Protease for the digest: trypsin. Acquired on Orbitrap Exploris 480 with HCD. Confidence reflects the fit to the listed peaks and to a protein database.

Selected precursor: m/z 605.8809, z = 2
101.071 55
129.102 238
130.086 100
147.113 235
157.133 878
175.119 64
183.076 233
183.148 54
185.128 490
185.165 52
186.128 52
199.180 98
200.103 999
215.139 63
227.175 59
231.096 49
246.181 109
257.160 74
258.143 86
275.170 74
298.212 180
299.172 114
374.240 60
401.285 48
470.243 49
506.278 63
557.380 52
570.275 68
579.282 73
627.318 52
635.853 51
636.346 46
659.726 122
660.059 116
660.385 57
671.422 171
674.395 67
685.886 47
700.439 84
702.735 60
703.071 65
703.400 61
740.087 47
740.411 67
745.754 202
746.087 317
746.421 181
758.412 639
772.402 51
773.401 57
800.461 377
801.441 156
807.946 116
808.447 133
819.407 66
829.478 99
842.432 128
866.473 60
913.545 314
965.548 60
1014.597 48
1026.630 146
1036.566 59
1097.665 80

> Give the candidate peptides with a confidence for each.
IALLENGVIIR
Conf.: firm

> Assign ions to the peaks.
a2 157.133
b2 185.128
y7 800.461
y8 913.545
b3 298.212
y6 671.422
y9 1026.630
y10 1097.665
y1 175.119
y5 557.380
y3 401.285
Looks chimeric with: AIEEPLRQIVANAGKEGAVVVQK, charge 4, m/z 605.60; its peaks: y1 147.113, y2 275.170, y3 374.240, y7 700.439, y8 829.478, y10 1014.597